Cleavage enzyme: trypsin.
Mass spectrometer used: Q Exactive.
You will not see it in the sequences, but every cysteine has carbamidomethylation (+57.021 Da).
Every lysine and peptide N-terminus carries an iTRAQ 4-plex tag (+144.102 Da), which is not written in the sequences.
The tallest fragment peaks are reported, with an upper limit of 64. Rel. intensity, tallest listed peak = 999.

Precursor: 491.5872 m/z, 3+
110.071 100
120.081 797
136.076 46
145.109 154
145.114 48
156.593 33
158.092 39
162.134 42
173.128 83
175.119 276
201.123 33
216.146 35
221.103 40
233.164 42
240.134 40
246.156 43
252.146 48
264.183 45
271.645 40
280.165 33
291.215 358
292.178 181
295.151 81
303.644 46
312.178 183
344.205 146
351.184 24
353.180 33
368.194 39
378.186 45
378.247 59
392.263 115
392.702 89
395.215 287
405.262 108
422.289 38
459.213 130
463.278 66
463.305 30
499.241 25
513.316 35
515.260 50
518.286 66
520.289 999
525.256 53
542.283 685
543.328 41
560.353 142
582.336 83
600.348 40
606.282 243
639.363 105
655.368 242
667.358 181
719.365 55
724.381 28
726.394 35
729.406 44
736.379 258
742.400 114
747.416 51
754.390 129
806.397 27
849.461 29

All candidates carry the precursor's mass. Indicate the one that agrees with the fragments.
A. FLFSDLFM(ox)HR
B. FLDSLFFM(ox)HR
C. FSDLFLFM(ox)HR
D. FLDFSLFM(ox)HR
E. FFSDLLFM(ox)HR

It's D: FLDFSLFM(ox)HR. Number of matched b and y ions: 11 for A, 9 for B, 9 for C, 13 for D and 9 for E.

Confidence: 99%
Ion assignments:
imm H 110.071
imm F 120.081
intact tag 145.109
y2(2+) 156.593
y1-NH3 158.092
int(SL-CO) 173.128
y1 175.119
int(SL) 201.123
a1 264.183
y4-CH4SO(2+) 271.645
b1 292.178
y2-NH3 295.151
y4(2+) 303.644
y2 312.178
y3-CH4SO 395.215
b2 405.262
y3 459.213
b3 520.289
y4-CH4SO 542.283
y4 606.282
a4 639.363
y5-CH4SO 655.368
b4 667.358
y5 719.365
a5 726.394
b5-H2O 736.379
y6-CH4SO 742.400
b5 754.390
y6 806.397
b6-H2O 849.461